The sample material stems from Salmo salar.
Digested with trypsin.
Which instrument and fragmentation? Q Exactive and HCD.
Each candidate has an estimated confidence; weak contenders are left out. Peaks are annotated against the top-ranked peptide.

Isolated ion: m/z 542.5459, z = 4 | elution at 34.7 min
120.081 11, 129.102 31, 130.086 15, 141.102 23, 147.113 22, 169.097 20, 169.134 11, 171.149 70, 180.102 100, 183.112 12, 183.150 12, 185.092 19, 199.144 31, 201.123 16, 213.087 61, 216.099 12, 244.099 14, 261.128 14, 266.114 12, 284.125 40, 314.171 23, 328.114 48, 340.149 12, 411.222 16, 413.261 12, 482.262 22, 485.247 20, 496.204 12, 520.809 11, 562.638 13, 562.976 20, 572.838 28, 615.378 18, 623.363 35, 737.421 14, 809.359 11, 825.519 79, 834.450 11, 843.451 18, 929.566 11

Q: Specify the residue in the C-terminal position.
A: K (lysine).

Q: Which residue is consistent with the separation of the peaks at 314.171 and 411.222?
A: The gap equals 97.051 and corresponds to proline (P), which has a residue mass of 97.053.

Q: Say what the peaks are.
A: y1 +K = 147.113 | y8 = 929.566 | y10(2+) +SQ = 572.838 | y11(2+) +T = 623.363 | y13(2+) +DL = 737.421 | y15(2+) +PD = 843.451 | y15(3+) = 562.638 | b2 +VV = 199.144 | b3 +D = 314.171 | b4 +P = 411.222 | b5 +A = 482.262 | b8 +PDD = 809.359 | y1-H2O = 129.102 | y1-NH3 = 130.086 | y9-NH3(2+) = 520.809 | y15-H2O(2+) = 834.450 | a2 = 171.149 | internal-DPA = 284.125 | internal-PDD = 328.114 | internal-PAPDD = 496.204 | y15(3+) iso1 = 562.976

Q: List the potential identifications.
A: VVDPAPDDLTSQALDKLNKK, 99%

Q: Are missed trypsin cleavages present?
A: The sequence shows 2: after K16 and K19.